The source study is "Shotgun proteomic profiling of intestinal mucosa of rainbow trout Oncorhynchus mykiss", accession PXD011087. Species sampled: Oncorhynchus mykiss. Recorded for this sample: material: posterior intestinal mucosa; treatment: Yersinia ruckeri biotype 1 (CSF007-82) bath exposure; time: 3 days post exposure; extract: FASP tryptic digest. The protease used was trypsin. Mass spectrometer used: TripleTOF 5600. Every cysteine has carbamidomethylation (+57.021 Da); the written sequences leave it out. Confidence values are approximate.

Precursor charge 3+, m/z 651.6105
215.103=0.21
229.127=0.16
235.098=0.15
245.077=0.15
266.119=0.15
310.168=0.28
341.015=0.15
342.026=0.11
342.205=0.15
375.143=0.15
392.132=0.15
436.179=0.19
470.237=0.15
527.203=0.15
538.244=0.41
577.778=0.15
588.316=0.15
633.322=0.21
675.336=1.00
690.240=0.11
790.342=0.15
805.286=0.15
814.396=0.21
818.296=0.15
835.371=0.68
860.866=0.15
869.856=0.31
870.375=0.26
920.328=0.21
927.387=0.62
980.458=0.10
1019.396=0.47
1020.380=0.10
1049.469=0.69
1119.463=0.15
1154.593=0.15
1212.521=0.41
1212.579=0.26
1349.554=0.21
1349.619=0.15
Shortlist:
1) VDCTQHYDVCSENAVR (near certain)
Error: -2.9 ppm; Share of listed intensity explained: 49%; Backbone bonds with an ion: 8 of 15; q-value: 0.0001; Neutral mass: 1951.810 Da; Order not shown by the fragments: C3-H6, E12-R16
Peak assignments: 588.316: y5, 675.336: y6, 835.371: y7, 1049.469: y9, 1212.521: y10, 869.856: y14(2+), 927.387: y15(2+), 215.103: b2, 1019.396: b8, 860.866: y14-H2O(2+), 527.203: internal CTQH